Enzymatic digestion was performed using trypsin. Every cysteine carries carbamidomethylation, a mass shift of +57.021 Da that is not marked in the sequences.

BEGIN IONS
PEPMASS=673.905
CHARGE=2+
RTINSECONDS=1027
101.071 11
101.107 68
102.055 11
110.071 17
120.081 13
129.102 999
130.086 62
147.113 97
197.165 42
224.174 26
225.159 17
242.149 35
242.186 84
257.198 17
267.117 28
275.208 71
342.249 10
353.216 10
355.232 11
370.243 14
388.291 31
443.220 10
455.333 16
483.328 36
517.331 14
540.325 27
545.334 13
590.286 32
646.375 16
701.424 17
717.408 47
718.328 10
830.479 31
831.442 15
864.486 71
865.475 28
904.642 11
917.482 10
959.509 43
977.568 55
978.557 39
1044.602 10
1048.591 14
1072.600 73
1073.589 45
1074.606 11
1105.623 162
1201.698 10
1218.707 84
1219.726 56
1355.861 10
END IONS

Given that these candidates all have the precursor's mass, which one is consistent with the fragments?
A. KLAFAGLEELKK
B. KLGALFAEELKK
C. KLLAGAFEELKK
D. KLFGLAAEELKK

B, which is KLGALFAEELKK. b and y ion matches: 12 for A, 18 for B, 14 for C and 13 for D.

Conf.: almost certain
Identified fragments:
y1-H2O+	129.102
y10+	1105.623
y1+	147.113
b2+	242.186
y11+	1218.707
b10+	1072.600
y7+	864.486
y2+	275.208
a1+	101.107
y1-NH3+	130.086
y8+	977.568
y6+	717.408
b9+	959.509
b5+	483.328
int. LGA	242.149
y3+	388.291
b8+	830.479
b2-H2O+	224.174
b7+	701.424
b2-NH3+	225.159
y2-H2O+	257.198
y5+	646.375
a5+	455.333
b4+	370.243
y4+	517.331
y9+	1048.591
imm(F)	120.081
imm(E)	102.055
int. LGAL	355.232
b4-NH3+	353.216
a10+	1044.602
a4+	342.249
y11-NH3+	1201.698